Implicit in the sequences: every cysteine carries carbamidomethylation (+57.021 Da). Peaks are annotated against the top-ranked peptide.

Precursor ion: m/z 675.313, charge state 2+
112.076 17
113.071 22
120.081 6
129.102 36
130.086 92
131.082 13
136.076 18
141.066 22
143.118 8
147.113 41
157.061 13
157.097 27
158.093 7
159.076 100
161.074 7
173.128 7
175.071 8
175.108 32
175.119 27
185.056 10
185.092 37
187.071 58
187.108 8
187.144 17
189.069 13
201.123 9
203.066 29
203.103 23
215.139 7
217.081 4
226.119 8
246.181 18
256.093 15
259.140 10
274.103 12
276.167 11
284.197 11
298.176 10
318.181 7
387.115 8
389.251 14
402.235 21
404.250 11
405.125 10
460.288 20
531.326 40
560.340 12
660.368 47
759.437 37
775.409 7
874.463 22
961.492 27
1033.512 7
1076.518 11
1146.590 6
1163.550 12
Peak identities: 175.12: y1 +R, 276.17: y2 +T, 389.25: y3 +L, 460.29: y4 +A, 531.33: y5 +A, 660.37: y6 +E, 759.44: y7 +V, 874.46: y8 +D, 961.49: y9 +S, 1076.52: y10 +D, 1163.55: y11 +S, 187.07: b2 +DA, 274.10: b3 +S, 158.09: y1-17, 259.14: y2-17, 256.09: b3-18, 159.08: a2, 175.07: SD-28 internal, 185.06: SD-18 internal, 187.14: LT-28 internal, 203.07: SD internal, 215.14: LT internal, 405.13: SDSD internal
Leading candidate: DASDSDVEAALTR (prob. 99%)
Modified residues: none | Molecular formula: C53H88N16O25 | Backbone bonds with an ion: 11 of 12 | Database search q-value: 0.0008 | Order not fixed by the main ion series: D1-A2

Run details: Digestion enzyme: trypsin. Instrument for these spectra: Q Exactive.